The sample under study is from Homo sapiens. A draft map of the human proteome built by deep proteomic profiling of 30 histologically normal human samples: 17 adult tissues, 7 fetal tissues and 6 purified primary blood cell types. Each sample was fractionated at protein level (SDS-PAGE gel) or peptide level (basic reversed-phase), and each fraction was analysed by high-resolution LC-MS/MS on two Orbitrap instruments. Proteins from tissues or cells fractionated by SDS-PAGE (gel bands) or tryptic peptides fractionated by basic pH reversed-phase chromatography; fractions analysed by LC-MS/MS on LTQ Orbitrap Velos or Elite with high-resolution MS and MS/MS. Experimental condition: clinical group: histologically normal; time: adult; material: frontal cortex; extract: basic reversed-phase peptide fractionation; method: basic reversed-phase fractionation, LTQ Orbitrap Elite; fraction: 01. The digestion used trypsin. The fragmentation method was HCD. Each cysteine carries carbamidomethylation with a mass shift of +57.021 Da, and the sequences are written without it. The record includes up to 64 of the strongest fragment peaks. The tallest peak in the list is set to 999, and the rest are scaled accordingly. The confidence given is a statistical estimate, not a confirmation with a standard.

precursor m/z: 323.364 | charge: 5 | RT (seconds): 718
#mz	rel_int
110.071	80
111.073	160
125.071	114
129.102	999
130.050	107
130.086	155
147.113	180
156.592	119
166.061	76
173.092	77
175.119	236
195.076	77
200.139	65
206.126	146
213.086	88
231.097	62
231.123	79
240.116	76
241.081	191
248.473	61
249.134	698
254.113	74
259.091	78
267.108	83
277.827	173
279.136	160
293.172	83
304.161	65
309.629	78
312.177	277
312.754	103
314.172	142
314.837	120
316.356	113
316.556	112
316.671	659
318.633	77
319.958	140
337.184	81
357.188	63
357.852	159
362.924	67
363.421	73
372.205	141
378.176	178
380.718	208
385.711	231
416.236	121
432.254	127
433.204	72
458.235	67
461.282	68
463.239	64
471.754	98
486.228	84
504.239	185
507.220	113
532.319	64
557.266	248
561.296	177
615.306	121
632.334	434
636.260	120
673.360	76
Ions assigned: 147.11 y1; 432.25 y3; 561.30 y4; 632.33 y5; 316.67 y5²⁺; 380.72 y6²⁺; 416.24 y7²⁺; 277.83 y7³⁺; 129.10 y1-H2O; 130.09 y1-NH3; 615.31 y5-NH3; 372.21 y6-NH3²⁺; 471.75 y8-H2O²⁺; 249.13 b2-NH3; 125.07 b2-NH3²⁺; 378.18 b3-NH3; 507.22 b4-NH3; 254.11 b4-NH3²⁺; 636.26 b5-NH3; 318.63 b5-NH3²⁺; 319.96 prec-NH3⁵⁺; 200.14 int. AK; 231.10 int. EE-CO; 241.08 int. EE-H2O; 259.09 int. EE; 267.11 int. HE; 357.19 int. AER; 486.23 int. AERE; 110.07 imm. H
ID: KHEEEEAKAEREK (0.99)
Modifications: none
Theoretical neutral mass: 1611.7853 Da
Share of listed intensity explained: 59%
Order taken from the database: K1-E6, R11-E12